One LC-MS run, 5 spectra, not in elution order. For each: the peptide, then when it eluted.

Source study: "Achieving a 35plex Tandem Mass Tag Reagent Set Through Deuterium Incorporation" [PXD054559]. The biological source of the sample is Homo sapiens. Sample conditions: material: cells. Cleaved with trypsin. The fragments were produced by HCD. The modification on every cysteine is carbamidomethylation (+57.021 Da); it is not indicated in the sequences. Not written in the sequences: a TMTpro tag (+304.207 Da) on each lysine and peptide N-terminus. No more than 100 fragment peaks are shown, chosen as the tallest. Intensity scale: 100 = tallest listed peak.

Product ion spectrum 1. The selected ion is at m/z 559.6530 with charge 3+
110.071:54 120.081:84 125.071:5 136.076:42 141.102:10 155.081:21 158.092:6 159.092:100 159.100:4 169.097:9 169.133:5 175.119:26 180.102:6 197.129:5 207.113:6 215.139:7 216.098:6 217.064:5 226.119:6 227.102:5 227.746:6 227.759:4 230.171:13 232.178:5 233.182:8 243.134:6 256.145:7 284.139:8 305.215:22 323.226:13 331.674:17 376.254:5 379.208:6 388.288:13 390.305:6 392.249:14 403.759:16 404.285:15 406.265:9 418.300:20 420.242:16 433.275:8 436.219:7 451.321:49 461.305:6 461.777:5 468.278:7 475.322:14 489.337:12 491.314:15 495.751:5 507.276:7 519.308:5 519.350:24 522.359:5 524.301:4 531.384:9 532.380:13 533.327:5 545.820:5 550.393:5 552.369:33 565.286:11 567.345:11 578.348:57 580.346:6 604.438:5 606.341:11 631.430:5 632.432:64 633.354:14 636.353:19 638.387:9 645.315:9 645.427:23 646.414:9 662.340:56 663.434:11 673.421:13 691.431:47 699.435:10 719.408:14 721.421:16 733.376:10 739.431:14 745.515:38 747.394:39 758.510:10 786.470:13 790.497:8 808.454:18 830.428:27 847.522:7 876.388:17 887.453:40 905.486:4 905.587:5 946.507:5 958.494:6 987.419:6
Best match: SVSLVGPAPWGFR
Estimated confidence: firm, 99%
Assigned peaks: 159.092 = immonium W, 120.081 = immonium F, 578.348 = b3, 662.340 = y5, 691.431 = b4, 887.453 = y8, 830.428 = y7, 175.119 = y1, 305.215 = tag ion, 331.674 = y5++, 491.314 = b2, 392.249 = b1, 673.421 = b4-H2O, 565.286 = y4, 663.434 = a4, 733.376 = y6, 645.315 = y5-NH3, 790.497 = b5, 847.522 = b6, 158.092 = y1-NH3, 379.208 = y3, 226.119 = int. GPA
Elution time: 78.4 minutes

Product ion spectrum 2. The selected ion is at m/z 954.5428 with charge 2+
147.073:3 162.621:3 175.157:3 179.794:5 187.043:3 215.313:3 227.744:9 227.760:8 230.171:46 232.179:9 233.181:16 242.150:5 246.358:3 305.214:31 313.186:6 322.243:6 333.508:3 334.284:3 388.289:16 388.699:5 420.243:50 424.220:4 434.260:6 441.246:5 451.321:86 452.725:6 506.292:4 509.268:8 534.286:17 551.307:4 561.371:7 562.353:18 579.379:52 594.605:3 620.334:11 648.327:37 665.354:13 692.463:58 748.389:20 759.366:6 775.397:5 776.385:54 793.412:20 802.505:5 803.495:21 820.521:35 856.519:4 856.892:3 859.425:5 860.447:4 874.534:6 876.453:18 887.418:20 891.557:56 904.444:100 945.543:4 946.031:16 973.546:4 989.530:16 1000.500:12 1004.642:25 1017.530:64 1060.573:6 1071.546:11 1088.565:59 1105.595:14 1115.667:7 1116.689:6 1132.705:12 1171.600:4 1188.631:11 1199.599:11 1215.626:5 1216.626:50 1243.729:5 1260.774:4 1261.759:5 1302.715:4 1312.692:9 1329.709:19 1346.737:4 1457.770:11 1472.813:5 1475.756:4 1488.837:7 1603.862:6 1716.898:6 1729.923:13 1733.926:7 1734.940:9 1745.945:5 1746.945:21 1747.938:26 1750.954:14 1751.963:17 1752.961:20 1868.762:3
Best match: N[Deamidated]NNQQLAQLQK
Estimated confidence: firm, 99%
Assigned peaks: 904.444 = b5, 451.321 = y1, 1017.530 = b6, 1088.565 = b7, 692.463 = y3, 891.557 = y5, 776.385 = b4, 579.379 = y2, 1216.626 = b8, 420.243 = b1, 648.327 = b3, 820.521 = y4, 305.214 = tag ion, 1004.642 = y6, 803.495 = y4-NH3, 748.389 = a4, 887.418 = b5-NH3, 1329.709 = b9, 562.353 = y2-NH3, 876.453 = a5, 534.286 = b2, 946.031 = precursor-NH3++, 989.530 = a6, 1132.705 = y7, 1000.500 = b6-NH3, 1457.770 = b10, 1071.546 = b7-NH3, 620.334 = a3, 1188.631 = a8, 1199.599 = b8-NH3, 1312.692 = b9-NH3, 1115.667 = y7-NH3, 1488.837 = y10, 561.371 = y2-H2O, 874.534 = y5-NH3, 759.366 = b4-NH3, 1060.573 = a7, 313.186 = int. QLA, 441.246 = int. QQLA, 242.150 = int. QL, 1243.729 = y8-NH3, 945.543 = precursor-H2O++, 506.292 = a2
Elution time: 32.5 minutes

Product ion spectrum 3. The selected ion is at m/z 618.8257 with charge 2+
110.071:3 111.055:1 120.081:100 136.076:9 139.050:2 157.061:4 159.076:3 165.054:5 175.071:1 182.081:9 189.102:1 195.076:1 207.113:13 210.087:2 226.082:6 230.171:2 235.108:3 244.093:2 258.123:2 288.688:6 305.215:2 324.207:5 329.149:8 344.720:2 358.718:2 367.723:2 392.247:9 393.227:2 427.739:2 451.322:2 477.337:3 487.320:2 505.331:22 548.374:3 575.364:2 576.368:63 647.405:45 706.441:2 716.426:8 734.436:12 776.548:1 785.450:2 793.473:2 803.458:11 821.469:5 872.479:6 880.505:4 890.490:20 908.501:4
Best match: SLAASSSFY
Estimated confidence: firm, 99%
Assigned peaks: 120.081 = immonium F, 576.368 = b3, 647.405 = b4, 505.331 = b2, 890.490 = b7-H2O, 207.113 = int. SF-CO, 734.436 = b5, 803.458 = b6-H2O, 392.247 = b1, 182.081 = y1, 136.076 = immonium Y, 716.426 = b5-H2O, 329.149 = y2, 821.469 = b6, 908.501 = b7, 157.061 = int. SS-H2O, 880.505 = a7, 548.374 = a3, 477.337 = a2, 235.108 = int. SF, 159.076 = int. AS, 706.441 = a5, 305.215 = tag ion, 487.320 = b2-H2O, 793.473 = a6, 175.071 = int. SS
Elution time: 51.0 minutes

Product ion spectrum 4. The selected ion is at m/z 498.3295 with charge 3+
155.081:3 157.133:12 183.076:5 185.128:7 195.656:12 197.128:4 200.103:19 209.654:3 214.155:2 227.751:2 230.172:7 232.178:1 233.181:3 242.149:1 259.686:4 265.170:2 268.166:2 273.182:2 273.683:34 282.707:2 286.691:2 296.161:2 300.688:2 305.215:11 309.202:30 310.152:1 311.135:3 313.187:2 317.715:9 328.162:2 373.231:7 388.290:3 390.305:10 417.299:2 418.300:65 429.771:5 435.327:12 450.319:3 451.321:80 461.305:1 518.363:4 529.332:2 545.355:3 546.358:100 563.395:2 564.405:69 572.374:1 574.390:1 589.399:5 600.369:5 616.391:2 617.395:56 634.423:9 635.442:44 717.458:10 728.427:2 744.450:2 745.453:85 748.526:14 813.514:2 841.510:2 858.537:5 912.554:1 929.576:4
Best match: IQAQLALK
Estimated confidence: firm, 99%
Assigned peaks: 546.358 = b2, 745.453 = b4, 451.321 = y1, 564.405 = y2, 418.300 = b1, 617.395 = b3, 635.442 = y3, 200.103 = int. QA, 748.526 = y4, 157.133 = int. LA-CO, 305.215 = tag ion, 390.305 = a1, 717.458 = a4, 185.128 = int. LA, 589.399 = a3, 858.537 = b5, 600.369 = b3-NH3, 929.576 = b6, 518.363 = a2, 313.187 = int. AQL, 728.427 = b4-NH3, 529.332 = b2-NH3, 282.707 = y2++, 214.155 = int. QL-CO, 328.162 = int. QAQ, 841.510 = b5-NH3, 912.554 = b6-NH3, 242.149 = int. QL
Elution time: 56.6 minutes

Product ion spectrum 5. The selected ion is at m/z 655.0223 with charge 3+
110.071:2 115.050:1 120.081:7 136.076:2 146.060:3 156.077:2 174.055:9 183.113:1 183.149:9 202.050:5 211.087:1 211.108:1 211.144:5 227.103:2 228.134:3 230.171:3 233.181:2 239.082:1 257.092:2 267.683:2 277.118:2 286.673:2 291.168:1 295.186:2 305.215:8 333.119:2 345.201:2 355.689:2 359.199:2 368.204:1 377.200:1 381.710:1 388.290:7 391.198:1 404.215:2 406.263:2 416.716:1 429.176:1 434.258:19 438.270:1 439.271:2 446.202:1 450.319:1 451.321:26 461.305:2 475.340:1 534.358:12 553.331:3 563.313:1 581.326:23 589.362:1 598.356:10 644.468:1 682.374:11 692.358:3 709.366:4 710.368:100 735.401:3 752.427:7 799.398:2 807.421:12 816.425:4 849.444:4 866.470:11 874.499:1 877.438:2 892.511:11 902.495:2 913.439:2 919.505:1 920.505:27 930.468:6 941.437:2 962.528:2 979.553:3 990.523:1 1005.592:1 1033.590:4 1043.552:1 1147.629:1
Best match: EFEPLLNW[Dioxidation]M[Oxidation]K
Estimated confidence: good, 90%
Assigned peaks: 710.368 = b3, 920.505 = b5, 451.321 = y1, 581.326 = b2, 434.258 = b1, 807.421 = b4, 534.358 = y2-CH4SO, 866.470 = y4-CH4SO, 682.374 = a3, 892.511 = a5, 598.356 = y2, 183.149 = int. PL-CO, 305.215 = tag ion, 752.427 = y3-CH4SO, 120.081 = immonium F, 930.468 = y4, 211.144 = int. PL, 1033.590 = b6, 816.425 = y3, 553.331 = a2, 692.358 = b3-H2O, 228.134 = int. LN, 979.553 = y5-CH4SO, 333.119 = int. NW[Dioxidation], 902.495 = b5-H2O, 277.118 = int. FE, 913.439 = y4-NH3, 799.398 = y3-NH3, 406.263 = a1, 227.103 = int. EP, 291.168 = y2-NH3++, 1043.552 = y5, 446.202 = int. LNW[Dioxidation], 438.270 = int. PLLN, 1005.592 = a6, 1147.629 = b7, 563.313 = b2-H2O
Elution time: 82.0 minutes